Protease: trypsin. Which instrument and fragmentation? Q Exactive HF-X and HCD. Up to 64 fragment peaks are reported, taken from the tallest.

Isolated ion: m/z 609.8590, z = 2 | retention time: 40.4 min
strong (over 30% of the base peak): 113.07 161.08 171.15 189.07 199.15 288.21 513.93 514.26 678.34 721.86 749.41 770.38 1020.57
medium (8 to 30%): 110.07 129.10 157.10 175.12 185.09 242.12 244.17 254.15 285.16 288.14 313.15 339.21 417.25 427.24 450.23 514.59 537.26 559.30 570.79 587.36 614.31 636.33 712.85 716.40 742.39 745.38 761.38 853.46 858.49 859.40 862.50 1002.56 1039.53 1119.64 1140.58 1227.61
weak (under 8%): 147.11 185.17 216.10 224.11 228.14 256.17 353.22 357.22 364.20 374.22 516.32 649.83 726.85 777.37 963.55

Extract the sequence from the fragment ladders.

The neutral mass calculated from the precursor m/z 609.8590 and charge 2+ is 1217.703 Da.

With water plus a proton (19.018) as the starting point, the y ladder from the C-terminus reads:
y1 147.11: +128.09 = K
y 450.23: +303.12 = a gap consistent with M(+15.99) + R
y 537.26: +87.03 = S
y 636.33: +99.07 = V
y 749.41: +113.08 = L/I
y 862.50: +113.09 = L/I
y 963.55: +101.05 = T
y 1020.57: +57.02 = G
y 1119.64: +99.07 = V
From the final y ion to the full peptide (MH+): 99.07 = V

The b-ion series, read from the N-terminus, with a start of 1.007 (one proton):
b2 199.15: +198.14 = possibly V + V
b3 256.17: +57.02 = G
b4 357.22: +101.05 = T

These singly charged ions give only part of the sequence: VVGTLLVS[303.12 Da]K. Read L as L or I.

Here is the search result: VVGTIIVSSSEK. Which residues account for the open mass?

The gap of 303.12 is SSE, calculated 303.107.
Calculated mass 1217.687 Da; observed 1217.703 Da.

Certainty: confident, 99%
Ion assignments:
y1-H2O+ 129.10
y1+ 147.11
a2+ 171.15
b2+ 199.15
b3+ 256.17
b4-H2O+ 339.21
b4+ 357.22
y4+ 450.23
y5+ 537.26
y6+ 636.33
y7+ 749.41
y8+ 862.50
y9+ 963.55
y10-H2O+ 1002.56
y10+ 1020.57
y11+ 1119.64